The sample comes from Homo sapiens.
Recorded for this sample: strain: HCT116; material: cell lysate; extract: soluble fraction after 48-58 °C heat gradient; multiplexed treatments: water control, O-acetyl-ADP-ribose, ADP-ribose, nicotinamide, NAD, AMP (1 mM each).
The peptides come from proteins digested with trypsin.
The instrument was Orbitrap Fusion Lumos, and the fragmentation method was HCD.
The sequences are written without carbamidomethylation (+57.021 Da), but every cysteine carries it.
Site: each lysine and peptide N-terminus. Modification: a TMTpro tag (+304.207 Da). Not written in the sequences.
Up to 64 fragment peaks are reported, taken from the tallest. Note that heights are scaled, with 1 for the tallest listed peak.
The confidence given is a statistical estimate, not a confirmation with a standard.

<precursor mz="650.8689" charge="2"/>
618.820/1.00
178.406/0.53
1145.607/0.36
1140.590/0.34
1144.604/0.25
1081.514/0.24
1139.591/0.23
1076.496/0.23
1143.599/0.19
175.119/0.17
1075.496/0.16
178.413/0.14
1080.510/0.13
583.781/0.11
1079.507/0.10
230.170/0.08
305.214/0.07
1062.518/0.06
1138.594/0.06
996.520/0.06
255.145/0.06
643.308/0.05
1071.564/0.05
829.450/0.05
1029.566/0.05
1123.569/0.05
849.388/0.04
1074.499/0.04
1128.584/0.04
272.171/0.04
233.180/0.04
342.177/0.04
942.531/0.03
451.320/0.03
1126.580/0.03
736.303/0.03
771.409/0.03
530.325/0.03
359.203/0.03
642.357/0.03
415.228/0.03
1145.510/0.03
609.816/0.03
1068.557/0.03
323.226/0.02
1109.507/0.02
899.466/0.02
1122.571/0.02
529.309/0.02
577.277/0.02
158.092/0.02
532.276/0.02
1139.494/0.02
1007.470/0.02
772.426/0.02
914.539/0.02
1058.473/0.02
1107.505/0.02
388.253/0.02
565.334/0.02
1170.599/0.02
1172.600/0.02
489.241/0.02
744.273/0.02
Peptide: PQQNGISPR
Est. probability: 90%
Lower-ranked matches: none
Mods: only the fixed ones
Chemical formula: C49[13C]7H94N16[15N]2O17
Precursor error: +1.0 ppm
Cleavages seen: 7 of 8
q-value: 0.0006
Taxon: Homo sapiens
Neutral mass: 1299.723 Da
Order not fixed by the main ion series: Q3-N4
Ion assignments:
618.820/1.00 = ?
178.406/0.53 = ?
1145.607/0.36 = ?
1140.590/0.34 = ?
1144.604/0.25 = ?
1081.514/0.24 = ?
1139.591/0.23 = ?
1076.496/0.23 = ?
1143.599/0.19 = ?
175.119/0.17 = y1
1075.496/0.16 = ?
178.413/0.14 = ?
1080.510/0.13 = ?
583.781/0.11 = ?
1079.507/0.10 = ?
230.170/0.08 = ?
305.214/0.07 = cleaved tag
1062.518/0.06 = ?
1138.594/0.06 = ?
996.520/0.06 = ?
255.145/0.06 = y2-NH3
643.308/0.05 = ?
1071.564/0.05 = ?
829.450/0.05 = b5
1029.566/0.05 = b7
1123.569/0.05 = ?
849.388/0.04 = ?
1074.499/0.04 = ?
1128.584/0.04 = ?
272.171/0.04 = y2
233.180/0.04 = ?
342.177/0.04 = y3-NH3
942.531/0.03 = b6
451.320/0.03 = ?
1126.580/0.03 = ?
736.303/0.03 = ?
771.409/0.03 = y7
530.325/0.03 = b2
359.203/0.03 = y3
642.357/0.03 = p-NH3++
415.228/0.03 = ?
1145.510/0.03 = ?
609.816/0.03 = ?
1068.557/0.03 = ?
323.226/0.02 = ?
1109.507/0.02 = ?
899.466/0.02 = y8
1122.571/0.02 = ?
529.309/0.02 = y5
577.277/0.02 = ?
158.092/0.02 = y1-NH3
532.276/0.02 = ?
1139.494/0.02 = ?
1007.470/0.02 = ?
772.426/0.02 = b4
914.539/0.02 = a6
1058.473/0.02 = ?
1107.505/0.02 = ?
388.253/0.02 = ?
565.334/0.02 = ?
1170.599/0.02 = ?
1172.600/0.02 = ?
489.241/0.02 = ?
744.273/0.02 = ?